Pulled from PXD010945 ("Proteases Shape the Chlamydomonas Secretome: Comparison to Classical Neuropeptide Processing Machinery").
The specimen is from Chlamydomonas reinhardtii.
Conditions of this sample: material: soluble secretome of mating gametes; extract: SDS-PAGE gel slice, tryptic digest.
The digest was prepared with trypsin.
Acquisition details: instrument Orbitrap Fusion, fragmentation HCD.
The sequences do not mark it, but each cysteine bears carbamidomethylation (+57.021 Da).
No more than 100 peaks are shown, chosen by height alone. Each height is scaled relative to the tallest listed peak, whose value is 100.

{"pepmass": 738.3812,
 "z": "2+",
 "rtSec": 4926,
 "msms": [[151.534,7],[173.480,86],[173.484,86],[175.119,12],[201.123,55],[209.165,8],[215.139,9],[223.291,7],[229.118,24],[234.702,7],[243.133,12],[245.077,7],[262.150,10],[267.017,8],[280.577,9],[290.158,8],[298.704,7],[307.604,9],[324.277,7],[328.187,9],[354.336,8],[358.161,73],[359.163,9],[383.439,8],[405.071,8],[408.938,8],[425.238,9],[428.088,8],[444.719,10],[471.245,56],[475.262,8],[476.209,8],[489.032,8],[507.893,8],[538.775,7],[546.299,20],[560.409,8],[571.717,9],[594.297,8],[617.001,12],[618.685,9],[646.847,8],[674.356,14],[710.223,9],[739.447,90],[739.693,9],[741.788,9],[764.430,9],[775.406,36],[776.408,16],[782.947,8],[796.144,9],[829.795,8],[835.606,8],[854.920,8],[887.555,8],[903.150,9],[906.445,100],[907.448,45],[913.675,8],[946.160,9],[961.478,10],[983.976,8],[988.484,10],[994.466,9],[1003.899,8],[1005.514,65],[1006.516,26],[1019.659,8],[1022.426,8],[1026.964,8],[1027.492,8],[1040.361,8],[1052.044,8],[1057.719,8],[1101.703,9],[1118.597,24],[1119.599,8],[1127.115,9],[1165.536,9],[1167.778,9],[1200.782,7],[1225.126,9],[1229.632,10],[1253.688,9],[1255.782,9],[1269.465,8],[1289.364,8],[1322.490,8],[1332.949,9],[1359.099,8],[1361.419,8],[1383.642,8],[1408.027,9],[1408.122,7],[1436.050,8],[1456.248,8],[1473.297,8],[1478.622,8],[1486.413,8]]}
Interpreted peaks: 175.119 (y1 +R) | 262.150 (y2 +S) | 475.262 (y4 +NV) | 546.299 (y5 +A) | 674.356 (y6 +Q) | 775.406 (y7 +T) | 906.445 (y8 +M) | 1005.514 (y9 +V) | 1118.597 (y10 +L) | 229.118 (b2 +DI) | 358.161 (b3 +E) | 471.245 (b4 +L) | 444.719 (y8-H2O++) | 988.484 (y9-NH3) | 1229.632 (y11-H2O) | 201.123 (a2) | 359.163 (b3 M+1) | 776.408 (y7 M+1) | 907.448 (y8 M+1) | 1006.516 (y9 M+1) | 1119.599 (y10 M+1)
Top candidate: DIELVMTQANVSR (confidence 0.99)
Elemental formula: C61H106N18O22S
Calculated monoisotopic mass: 1474.7450 Da
Share of listed intensity explained: 41%
Cleavages seen: 10 of 12
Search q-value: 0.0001
Protein match: NAC-A/B domain-containing protein (CHLRE_15g635600v5, A0A2K3CWF7)
Location: 166-178
Neutral mass: 1474.748 Da
Residues whose order the peaks leave open: D1-I2, N10-V11